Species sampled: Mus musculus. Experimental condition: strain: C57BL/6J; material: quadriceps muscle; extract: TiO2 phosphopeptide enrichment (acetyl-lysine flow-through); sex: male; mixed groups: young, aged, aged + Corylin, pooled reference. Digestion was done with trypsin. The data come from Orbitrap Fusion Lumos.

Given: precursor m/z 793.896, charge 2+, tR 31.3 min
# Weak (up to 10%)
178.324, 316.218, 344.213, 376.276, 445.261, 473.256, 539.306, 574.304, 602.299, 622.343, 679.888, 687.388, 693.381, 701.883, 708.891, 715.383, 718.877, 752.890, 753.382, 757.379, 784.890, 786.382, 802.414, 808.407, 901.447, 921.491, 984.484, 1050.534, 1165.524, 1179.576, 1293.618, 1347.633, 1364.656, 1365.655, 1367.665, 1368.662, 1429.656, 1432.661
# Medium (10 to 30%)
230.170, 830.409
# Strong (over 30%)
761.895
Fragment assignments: 376.276 is y1 | 539.306 is y2 | 757.379 is y4 | 344.213 is b1 | 473.256 is b2 | 602.299 is b3 | 715.383 is b4 | 830.409 is b5 | 901.447 is b6 | 622.343 is y3-CH4SO | 693.381 is y4-CH4SO | 808.407 is y5-CH4SO | 921.491 is y6-CH4SO | 1050.534 is y7-CH4SO | 1179.576 is y8-CH4SO | 984.484 is b7-CH4SO | 316.218 is a1 | 445.261 is a2 | 574.304 is a3 | 687.388 is a4 | 802.414 is a5 | 761.895 is prec-CH4SO 2+ | 784.890 is prec-H2O 2+ | 230.170 is tag ion
Best hit: (tmt)-NEELDAM(ox)M(diox)K(tmt) (high)
Modifications: a TMT 6/10/11-plex tag on the N-terminus, oxidation on M7, dioxidation on M8 and a TMT 6/10/11-plex tag on K9
Calculated monoisotopic mass: 1585.7733 Da
Cleavages seen: 8 of 8
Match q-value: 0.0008
Observed mass: 1585.777 Da
Residues whose order the peaks leave open: none